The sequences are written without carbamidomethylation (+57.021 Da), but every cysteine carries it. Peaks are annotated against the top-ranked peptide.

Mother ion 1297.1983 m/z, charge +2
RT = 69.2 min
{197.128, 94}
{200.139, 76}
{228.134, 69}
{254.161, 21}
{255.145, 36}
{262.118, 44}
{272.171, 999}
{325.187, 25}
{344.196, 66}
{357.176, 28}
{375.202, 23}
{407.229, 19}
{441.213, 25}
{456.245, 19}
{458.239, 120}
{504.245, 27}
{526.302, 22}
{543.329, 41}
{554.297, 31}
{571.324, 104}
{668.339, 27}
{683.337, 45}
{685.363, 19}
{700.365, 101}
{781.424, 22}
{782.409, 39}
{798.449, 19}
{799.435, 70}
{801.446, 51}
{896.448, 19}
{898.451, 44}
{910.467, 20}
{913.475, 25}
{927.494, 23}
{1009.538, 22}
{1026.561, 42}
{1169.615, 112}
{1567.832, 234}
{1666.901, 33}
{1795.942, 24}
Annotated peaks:
ion	m/z
y2 +PR	272.171
y7	801.446
y11	1169.615
y15	1567.832
y16 +V	1666.901
y17 +E	1795.942
b2 +NI	228.134
b3 +P	325.187
b5 +VF	571.324
b6 +N	685.363
b7 +L	798.449
b8 +E	927.494
b9 +V	1026.561
y2-H2O	254.161
y2-NH3	255.145
b4-NH3	407.229
b5-NH3	554.297
b6-NH3	668.339
b7-NH3	781.424
b8-NH3	910.467
b9-NH3	1009.538
a2	200.139
a5	543.329
int(PV)	197.128
int(FN)	262.118
int(PVF)	344.196
int(NLE)	357.176
int(FNL)	375.202
int(NLEV)	456.245
int(PVFN)	458.239
int(FNLE)	504.245
int(PVFNLE)	700.365
Leading candidate: NIPVFNLEVPTSLPGVDTSILDPR 0.90
Monoisotopic mass: 2592.3799 Da
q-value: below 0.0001
From protein: Phosphoenolpyruvate carboxykinase (ATP) (pckA, B6EGP7)
Species: Aliivibrio salmonicida
Neutral mass: 2592.382 Da
Stretches of unproven order: N1-I2, V4-F5, P10-L13, P14-D17, T18-D22, P23-R24

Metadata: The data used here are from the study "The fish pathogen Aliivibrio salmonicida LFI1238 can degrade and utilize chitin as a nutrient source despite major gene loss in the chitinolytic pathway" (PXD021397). The sample was sourced from Aliivibrio salmonicida LFI1238. Sample details: strain: LFI1238; medium: minimal medium with 1% beta-chitin as sole carbon source; time: mid-exponential phase. Digestion enzyme: trypsin. These are HCD spectra acquired on Q Exactive.